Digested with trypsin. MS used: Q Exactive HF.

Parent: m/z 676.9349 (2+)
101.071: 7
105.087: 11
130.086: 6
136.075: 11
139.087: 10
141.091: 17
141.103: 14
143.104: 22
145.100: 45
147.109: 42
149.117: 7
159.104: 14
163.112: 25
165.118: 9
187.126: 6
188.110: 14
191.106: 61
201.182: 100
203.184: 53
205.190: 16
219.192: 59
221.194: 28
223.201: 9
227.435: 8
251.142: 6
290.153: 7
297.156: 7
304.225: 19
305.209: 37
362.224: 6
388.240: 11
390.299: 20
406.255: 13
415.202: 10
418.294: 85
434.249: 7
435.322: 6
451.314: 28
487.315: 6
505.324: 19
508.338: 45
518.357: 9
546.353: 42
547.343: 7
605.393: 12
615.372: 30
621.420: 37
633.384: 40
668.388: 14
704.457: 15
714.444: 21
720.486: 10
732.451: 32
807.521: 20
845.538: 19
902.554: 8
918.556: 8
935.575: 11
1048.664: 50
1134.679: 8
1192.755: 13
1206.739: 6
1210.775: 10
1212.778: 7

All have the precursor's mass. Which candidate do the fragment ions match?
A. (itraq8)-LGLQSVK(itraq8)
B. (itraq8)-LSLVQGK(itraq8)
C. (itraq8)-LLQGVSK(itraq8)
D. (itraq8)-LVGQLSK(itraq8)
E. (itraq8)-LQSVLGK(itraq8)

(itraq8)-LQSVLGK(itraq8), candidate E. The matched b and y ions number 4 for A, 7 for B, 4 for C, 4 for D and 12 for E.

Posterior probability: 0.99
Assignments:
- 101.071: imm. Q
- 305.209: whole tag
- 390.299: a1
- 418.294: b1
- 451.314: y1
- 508.338: y2
- 518.357: a2
- 546.353: b2
- 605.393: a3
- 615.372: b3-H2O
- 621.420: y3
- 633.384: b3
- 704.457: a4
- 714.444: b4-H2O
- 720.486: y4
- 732.451: b4
- 807.521: y5
- 845.538: b5
- 902.554: b6
- 918.556: y6-NH3
- 935.575: y6